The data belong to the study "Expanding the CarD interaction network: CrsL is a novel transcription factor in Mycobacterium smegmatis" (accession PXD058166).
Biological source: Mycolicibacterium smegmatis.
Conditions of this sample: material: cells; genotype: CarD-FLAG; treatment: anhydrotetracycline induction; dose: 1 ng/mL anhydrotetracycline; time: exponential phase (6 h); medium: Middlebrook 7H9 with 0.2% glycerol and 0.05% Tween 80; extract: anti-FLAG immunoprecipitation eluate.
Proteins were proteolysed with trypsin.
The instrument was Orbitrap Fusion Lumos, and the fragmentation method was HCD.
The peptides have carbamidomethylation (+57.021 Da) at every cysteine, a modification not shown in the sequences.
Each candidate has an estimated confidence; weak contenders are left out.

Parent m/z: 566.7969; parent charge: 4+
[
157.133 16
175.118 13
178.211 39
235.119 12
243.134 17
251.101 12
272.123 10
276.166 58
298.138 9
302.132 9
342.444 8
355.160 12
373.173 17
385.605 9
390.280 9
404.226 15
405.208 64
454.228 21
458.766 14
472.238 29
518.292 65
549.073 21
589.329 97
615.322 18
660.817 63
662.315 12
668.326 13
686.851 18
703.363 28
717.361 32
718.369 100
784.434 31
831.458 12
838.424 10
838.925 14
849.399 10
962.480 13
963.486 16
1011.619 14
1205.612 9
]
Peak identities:
175.118 → y1
243.134 → int. IE
272.123 → b3
276.166 → y2
355.160 → b4-H2O
373.173 → b4
405.208 → y3
454.228 → b5-H2O
472.238 → b5
518.292 → y4
589.329 → y5
660.817 → b13²⁺
703.363 → y19³⁺
717.361 → b14²⁺
718.369 → y6
831.458 → y7
838.424 → b16²⁺
838.925 → y15-NH3²⁺
Best candidate: VGDTVVYPH[Oxidation]HGAALIEAIETR
Estimated confidence: 0.25
Could also be: VGDTVVYPHH[Oxidation]GAALIEAIETR (prob. 0.25); VGDTVVYP[Oxidation]HHGAALIEAIETR (prob. 0.25)
Same sequence; the site is what is uncertain.